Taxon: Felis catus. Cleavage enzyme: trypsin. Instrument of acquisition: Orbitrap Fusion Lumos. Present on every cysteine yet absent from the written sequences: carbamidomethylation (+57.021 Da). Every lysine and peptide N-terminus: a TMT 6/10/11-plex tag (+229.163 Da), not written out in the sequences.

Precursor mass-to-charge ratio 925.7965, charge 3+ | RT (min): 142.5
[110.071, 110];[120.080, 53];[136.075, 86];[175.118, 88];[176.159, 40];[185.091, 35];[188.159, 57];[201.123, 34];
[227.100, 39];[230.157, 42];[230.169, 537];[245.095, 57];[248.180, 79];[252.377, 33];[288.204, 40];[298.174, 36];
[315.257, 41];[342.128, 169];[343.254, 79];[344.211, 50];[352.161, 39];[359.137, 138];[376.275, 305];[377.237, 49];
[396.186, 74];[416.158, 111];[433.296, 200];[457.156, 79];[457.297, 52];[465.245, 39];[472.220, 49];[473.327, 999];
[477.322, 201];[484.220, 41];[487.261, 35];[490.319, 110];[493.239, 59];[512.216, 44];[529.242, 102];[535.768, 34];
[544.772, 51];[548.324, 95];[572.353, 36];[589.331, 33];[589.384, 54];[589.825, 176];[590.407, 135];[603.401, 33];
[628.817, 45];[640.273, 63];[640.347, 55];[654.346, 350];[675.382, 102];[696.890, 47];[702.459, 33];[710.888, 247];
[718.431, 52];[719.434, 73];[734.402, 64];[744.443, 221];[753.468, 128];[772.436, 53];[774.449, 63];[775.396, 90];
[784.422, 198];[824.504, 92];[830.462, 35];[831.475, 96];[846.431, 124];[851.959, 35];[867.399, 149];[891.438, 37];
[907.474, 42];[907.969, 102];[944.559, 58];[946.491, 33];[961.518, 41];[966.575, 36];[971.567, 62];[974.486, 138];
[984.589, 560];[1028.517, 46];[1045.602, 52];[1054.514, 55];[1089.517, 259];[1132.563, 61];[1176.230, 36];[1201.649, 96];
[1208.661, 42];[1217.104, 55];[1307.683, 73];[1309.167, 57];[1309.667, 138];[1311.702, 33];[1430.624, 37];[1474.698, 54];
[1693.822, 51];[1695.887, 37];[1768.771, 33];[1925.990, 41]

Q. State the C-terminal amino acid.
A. Lysine (K)

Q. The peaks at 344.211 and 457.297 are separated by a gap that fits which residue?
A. Observed 113.086, residue mass 113.084, matched to leucine or isoleucine (L/I).

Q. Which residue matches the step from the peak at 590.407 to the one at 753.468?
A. For a gap of 163.061, the match is tyrosine (Y), with residue mass 163.063.

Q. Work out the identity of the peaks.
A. 376.28 [y(1) +K]; 477.32 [y(2) +T]; 590.41 [y(3) +I]; 753.47 [y(4) +Y]; 377.24 [y(4)^2]; 824.50 [y(5) +A]; 971.57 [y(6) +F]; 344.21 [b(1) +N]; 457.30 [b(2) +I]; 775.40 [b(5) +SCA]; 846.43 [b(6) +A]; 974.49 [b(7) +Q]; 1089.52 [b(8) +D]; 1430.62 [b(11) +PED]; 230.16 [y(2)-H2O^2]; 946.49 [a(7)]; 120.08 [immonium F]; 136.08 [immonium Y]; 230.17 [cleaved tag]

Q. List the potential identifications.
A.
1) NISCAAQDPEDLCTFAYITK (confidence 0.99)

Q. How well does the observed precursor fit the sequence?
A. The deviation from the calculated m/z of 925.7960 is +0.6 ppm.